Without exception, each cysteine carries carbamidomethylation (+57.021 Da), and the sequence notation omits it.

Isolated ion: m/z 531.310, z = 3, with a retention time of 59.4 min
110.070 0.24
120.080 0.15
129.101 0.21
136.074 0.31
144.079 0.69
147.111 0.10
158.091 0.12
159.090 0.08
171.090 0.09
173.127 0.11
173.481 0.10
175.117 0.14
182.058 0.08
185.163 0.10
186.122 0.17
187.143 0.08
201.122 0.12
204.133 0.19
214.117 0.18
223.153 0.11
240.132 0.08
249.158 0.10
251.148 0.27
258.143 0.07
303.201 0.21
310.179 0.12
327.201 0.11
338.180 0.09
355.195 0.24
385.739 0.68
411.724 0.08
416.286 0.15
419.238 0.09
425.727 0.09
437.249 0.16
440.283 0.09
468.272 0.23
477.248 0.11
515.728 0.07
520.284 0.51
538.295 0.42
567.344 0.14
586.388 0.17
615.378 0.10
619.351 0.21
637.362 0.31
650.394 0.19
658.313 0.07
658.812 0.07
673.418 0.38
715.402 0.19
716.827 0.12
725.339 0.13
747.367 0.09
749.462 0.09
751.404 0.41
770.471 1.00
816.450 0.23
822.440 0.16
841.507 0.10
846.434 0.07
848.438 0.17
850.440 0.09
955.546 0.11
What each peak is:
m/z 147.111: y1 +K
m/z 204.133: y2 +G
m/z 303.201: y3 +V
m/z 416.286: y4 +I
m/z 586.388: y6 +GL
m/z 673.418: y7 +S
m/z 770.471: y8 +P
m/z 385.739: y8 2+
m/z 841.507: y9 +A
m/z 955.546: y10 +N
m/z 251.148: b2 +HL
m/z 338.180: b3 +S
m/z 437.249: b4 +V
m/z 538.295: b5 +T
m/z 637.362: b6 +V
m/z 751.404: b7 +N
m/z 822.440: b8 +A
m/z 411.724: b8 2+
m/z 129.101: y1-H2O
m/z 186.122: y2-H2O
m/z 419.238: b4-H2O
m/z 520.284: b5-H2O
m/z 619.351: b6-H2O
m/z 310.179: b6-H2O 2+
m/z 223.153: a2
m/z 173.127: int LS-CO
m/z 201.122: int LS
m/z 214.117: int VN
m/z 240.132: int SGL-H2O
m/z 258.143: int SGL
m/z 355.195: int PSGL
m/z 567.344: int PSGLIV
m/z 110.070: imm. H
Best match: HLSVTVNAPSGLIVGK
Probability: 99%
Lower-ranked matches: none in contention
Elemental formula: C71H122N20O21; Monoisotopic mass: 1590.9093 Da; Explained intensity: 64%; Precursor neutral mass: 1590.908 Da

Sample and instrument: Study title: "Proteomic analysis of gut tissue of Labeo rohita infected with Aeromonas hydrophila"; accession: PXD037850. Species: Labeo rohita. Digestion protease: trypsin. Mass spectrometer: Orbitrap Fusion. Fragmentation method: HCD.